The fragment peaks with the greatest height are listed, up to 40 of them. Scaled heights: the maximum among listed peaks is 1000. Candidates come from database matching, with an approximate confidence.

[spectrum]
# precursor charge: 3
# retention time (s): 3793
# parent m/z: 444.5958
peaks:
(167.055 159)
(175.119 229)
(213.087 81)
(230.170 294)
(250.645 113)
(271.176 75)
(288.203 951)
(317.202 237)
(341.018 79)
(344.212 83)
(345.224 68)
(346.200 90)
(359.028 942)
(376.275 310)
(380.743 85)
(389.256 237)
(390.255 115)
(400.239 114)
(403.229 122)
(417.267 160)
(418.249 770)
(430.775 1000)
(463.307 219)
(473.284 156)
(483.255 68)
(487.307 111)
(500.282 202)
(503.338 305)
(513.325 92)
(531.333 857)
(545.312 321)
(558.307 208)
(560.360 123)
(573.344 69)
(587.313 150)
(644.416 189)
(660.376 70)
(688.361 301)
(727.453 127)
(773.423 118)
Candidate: [+229.1629]-STILTSPDLR (confidence 0.99)
Calculated mass: 1330.7659 Da
Precursor mass error: -0.3 ppm
Bond coverage: 9 of 9
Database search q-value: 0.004
From protein: Aspartate aminotransferase (GOT2, A0ABI7W0V2)
Residues: 285-294
Species: Felis catus
Observed mass: 1330.766 Da
Termini: one end was not made by the enzyme
Order not shown by the fragments: none
Assignments: y1 (175.12), int. PD (213.09), cleaved tag (230.17), y4^2+ (250.65), y2-NH3 (271.18), y2 (288.20), b1 (317.20), a2 (390.26), b2-H2O (400.24), y3 (403.23), b2 (418.25), y4-NH3 (483.26), y4 (500.28), a3 (503.34), b3-H2O (513.33), b3 (531.33), y5 (587.31), b4 (644.42), y6 (688.36), b5-H2O (727.45)

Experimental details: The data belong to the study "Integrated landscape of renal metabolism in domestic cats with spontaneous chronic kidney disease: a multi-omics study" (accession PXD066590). organism=Felis catus. Experimental condition: material: kidney medulla. Proteolysis was carried out with trypsin. The mass spectrometer used for acquisition was Orbitrap Fusion Lumos.